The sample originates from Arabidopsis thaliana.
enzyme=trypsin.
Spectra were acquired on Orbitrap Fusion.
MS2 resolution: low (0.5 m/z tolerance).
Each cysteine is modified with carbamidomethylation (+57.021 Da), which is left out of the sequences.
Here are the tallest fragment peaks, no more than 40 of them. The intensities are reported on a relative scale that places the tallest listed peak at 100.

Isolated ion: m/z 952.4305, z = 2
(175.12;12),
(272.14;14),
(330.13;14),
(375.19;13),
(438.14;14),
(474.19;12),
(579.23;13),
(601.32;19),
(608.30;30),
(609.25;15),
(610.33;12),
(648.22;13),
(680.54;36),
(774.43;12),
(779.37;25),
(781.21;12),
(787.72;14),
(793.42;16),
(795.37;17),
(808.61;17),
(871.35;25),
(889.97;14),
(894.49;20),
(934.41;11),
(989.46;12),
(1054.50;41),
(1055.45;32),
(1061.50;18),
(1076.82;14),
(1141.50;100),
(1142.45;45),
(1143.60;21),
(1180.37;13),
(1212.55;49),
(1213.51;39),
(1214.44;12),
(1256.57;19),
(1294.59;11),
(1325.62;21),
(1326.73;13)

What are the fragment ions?
y(1) at 175.12, y(3) at 375.19, y(6) at 680.54, y(7) at 795.37, y(10) at 1054.50, y(11) at 1141.50, y(12) at 1212.55, y(13) at 1325.62, b(3) at 272.14, b(5) at 579.23, y(10) isotope at 1055.45, y(11) isotope at 1142.45, y(12) isotope at 1213.51, y(13) isotope at 1326.73

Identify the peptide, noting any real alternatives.
* LASCM(ox)LASGSDDGTFSIR	99%